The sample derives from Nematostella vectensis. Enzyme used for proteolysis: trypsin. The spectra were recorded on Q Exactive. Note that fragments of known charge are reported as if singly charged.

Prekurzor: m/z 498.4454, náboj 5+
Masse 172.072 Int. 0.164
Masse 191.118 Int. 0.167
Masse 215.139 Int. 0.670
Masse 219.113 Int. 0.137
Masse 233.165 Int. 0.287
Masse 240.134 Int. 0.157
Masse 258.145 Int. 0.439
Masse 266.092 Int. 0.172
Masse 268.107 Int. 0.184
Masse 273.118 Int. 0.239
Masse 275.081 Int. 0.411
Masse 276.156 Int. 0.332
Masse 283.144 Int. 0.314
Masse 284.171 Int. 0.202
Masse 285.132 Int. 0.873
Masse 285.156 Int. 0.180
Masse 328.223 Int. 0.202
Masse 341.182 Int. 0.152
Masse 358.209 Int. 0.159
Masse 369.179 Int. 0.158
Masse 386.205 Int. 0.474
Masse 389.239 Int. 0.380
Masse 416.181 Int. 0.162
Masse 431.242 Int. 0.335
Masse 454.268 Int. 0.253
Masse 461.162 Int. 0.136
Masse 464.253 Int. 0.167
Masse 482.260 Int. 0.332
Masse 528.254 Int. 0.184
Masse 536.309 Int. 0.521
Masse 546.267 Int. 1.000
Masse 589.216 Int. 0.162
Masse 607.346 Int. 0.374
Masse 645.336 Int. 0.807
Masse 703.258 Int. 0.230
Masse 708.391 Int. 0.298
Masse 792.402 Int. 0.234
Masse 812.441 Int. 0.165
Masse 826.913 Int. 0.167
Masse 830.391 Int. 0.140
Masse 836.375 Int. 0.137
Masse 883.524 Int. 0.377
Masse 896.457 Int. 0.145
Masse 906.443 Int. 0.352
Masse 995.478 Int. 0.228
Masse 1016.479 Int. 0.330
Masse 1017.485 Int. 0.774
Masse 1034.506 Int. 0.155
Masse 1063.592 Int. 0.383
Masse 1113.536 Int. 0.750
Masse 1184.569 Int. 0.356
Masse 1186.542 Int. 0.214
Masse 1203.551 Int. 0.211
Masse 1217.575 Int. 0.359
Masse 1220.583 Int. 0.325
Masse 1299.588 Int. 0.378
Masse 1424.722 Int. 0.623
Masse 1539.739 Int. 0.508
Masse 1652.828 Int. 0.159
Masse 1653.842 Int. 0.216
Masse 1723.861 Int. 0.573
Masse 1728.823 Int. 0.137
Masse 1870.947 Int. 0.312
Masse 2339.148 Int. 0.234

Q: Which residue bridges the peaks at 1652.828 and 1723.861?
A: gap=71.033; residue=alanine (A); residue mass=71.037

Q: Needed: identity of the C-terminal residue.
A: Lysine [K].

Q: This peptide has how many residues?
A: Its length is 21 residues.

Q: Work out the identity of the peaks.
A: 276.156 = y2+ +EK | 389.239 = y3+ +I | 536.309 = y4+ +F | 607.346 = y5+ +A | 708.391 = y6+ +T | 896.457 = y8+ +GM | 1424.722 = y12+ | 1539.739 = y13+ +D | 1652.828 = y14+ +L | 826.913 = y14++ | 1723.861 = y15+ +A | 1870.947 = y16+ +F | 416.181 = b3+ +MFH | 836.375 = b7+ | 258.145 = y2-H2O+ | 2339.148 = y20-H2O+ | 1653.842 = y14+ M+1

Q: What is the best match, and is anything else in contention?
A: MFHTTFALDDRKEGMTAFIEK 0.99

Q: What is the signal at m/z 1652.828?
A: m/z 1652.828 is identified as y14+, representing the last 14 residues (LDDRKEGMTAFIEK), charge 1+.

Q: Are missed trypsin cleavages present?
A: 2 (after R11 and K12).